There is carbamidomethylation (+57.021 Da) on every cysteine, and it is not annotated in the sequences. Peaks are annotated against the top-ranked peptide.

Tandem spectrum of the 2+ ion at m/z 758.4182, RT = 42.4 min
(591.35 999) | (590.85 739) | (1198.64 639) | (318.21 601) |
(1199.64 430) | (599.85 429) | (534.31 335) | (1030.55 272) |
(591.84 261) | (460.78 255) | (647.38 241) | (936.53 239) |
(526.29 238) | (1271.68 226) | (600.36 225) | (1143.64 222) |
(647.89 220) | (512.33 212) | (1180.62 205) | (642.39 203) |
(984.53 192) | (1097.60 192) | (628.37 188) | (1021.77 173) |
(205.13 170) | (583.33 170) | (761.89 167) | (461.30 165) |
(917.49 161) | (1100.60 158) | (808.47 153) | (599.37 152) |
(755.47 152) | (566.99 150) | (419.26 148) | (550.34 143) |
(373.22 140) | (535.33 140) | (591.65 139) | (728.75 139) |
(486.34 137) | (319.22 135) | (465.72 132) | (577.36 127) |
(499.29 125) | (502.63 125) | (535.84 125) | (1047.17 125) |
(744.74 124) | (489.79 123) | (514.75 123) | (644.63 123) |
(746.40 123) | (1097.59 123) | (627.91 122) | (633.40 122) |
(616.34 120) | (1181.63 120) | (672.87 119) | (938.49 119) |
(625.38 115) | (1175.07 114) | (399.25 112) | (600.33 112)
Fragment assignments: 205.13 is y1, 318.21 is y2, 373.22 is b3, 419.26 is y3, 486.34 is b4, 590.85 is b10-H2O++, 599.37 is b5, 599.85 is b10++, 628.37 is y5-H2O, 755.47 is b6, 917.49 is y7, 984.53 is b8, 1030.55 is y8, 1097.60 is b9, 1143.64 is y9, 1180.62 is b10-H2O, 1198.64 is b10, 1199.64 is b10 M+1, 1271.68 is y10
Match: IMQLLRDNLTLW
Match probability: 0.99
Could also be: n/a
Mods: none
Calculated monoisotopic mass: 1514.8279 Da
Explained intensity: 40%
Bonds covered: 9 of 11
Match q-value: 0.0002
Neutral mass: 1514.822 Da
Stretches of unproven order: I1-M2, D7-N8

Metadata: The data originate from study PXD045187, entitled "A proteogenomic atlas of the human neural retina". This sample is of Homo sapiens origin. Proteogenomic atlas of the healthy human neural retina, combining long-read RNA sequencing, whole-genome sequencing and shotgun proteomics to find novel transcript and protein isoforms. Neural retina from three donors without visual impairment was digested with several proteases to maximise coverage and searched against a custom database of predicted novel open reading frames. Retina homogenised, reduced/alkylated, in-solution digestion with trypsin, chymotrypsin or LysC+AspN; Evosep One C18 (30 samples/day), timsTOF Pro 2, positive mode dda-PASEF. Recorded for this sample: material: neural retina; clinical group: healthy (no visual impairment). Cleaved with chymotrypsin. What were the spectra measured on? timsTOF Pro 2. Fragment tolerance: 0.5 m/z.